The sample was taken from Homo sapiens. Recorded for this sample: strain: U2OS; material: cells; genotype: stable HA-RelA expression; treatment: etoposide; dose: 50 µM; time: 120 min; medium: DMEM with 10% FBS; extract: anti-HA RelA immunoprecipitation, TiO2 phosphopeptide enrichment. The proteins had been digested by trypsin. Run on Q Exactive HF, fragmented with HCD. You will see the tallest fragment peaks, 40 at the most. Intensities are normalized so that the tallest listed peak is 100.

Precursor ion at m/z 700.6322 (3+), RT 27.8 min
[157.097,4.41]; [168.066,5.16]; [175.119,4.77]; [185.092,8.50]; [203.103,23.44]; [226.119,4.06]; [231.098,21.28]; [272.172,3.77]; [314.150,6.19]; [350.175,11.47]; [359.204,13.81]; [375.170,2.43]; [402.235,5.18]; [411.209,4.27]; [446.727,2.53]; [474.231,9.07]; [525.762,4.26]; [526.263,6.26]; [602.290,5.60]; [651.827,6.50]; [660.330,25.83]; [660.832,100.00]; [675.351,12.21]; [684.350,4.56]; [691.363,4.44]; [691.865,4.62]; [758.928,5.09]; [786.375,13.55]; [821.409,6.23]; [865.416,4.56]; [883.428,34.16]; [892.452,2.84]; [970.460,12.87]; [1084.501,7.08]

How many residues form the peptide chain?
Length: 18 residues.

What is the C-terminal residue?
Arginine (R).

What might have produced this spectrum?
#1 TEMDKS(ph)PFNSPSPQDSPR (0.98)

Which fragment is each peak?
883.428 (y8) | 203.103 (a2) | 231.098 (b2) | 359.204 (y3) | 786.375 (y7) | 970.460 (y9) | 350.175 (y6²⁺) | 474.231 (y4) | 185.092 (internal SP) | 1084.501 (y10) | 602.290 (y5) | 175.119 (y1) | 865.416 (y8-H2O) | 157.097 (internal SP-CO) | 226.119 (internal PQ) | 272.172 (y2) | 375.170 (internal MDK)

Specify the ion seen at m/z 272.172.
The peak at m/z 272.172 is y2: the last 2 residues (PR), charge 1+.